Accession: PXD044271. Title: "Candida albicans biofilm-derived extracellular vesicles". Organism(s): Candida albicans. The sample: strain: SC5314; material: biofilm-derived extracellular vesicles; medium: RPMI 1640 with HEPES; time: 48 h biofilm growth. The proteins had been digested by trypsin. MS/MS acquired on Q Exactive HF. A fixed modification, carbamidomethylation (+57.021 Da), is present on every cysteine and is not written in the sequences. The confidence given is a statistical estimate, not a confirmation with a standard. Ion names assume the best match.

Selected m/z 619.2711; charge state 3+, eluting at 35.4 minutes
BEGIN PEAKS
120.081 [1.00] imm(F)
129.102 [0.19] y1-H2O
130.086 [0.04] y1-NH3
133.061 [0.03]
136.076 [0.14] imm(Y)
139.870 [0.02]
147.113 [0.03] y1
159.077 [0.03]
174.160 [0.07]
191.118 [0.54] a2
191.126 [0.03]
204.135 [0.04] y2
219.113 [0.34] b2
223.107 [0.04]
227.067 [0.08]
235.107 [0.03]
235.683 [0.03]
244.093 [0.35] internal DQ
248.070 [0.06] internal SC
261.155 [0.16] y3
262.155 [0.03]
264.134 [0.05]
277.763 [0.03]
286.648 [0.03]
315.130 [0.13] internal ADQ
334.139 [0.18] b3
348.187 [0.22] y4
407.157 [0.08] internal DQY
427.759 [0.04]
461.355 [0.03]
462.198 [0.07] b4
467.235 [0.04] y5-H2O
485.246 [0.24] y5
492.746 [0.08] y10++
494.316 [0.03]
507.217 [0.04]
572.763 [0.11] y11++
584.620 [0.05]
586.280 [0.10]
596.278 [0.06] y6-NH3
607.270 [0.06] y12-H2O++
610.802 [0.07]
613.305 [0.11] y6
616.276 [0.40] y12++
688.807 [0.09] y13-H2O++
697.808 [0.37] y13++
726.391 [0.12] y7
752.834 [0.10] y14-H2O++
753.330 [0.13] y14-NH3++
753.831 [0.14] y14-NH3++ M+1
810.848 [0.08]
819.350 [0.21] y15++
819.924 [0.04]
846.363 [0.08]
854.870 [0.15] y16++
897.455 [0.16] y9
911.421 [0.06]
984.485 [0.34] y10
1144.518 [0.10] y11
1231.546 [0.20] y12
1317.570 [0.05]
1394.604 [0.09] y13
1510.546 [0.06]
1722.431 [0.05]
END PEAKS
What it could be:
#1 FADQYSCSGNLQHSGGK	confident
Elemental formula: C77H114N24O28S | Theoretical neutral mass: 1854.7955 Da | Error: -2.2 ppm | Share of listed intensity explained: 84% | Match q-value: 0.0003 | Source protein: Secreted protein RBT4 (RBT4, Q5AB48) | Residues: 244-260 | Taxon: Candida albicans | Order taken from the database: G9-N10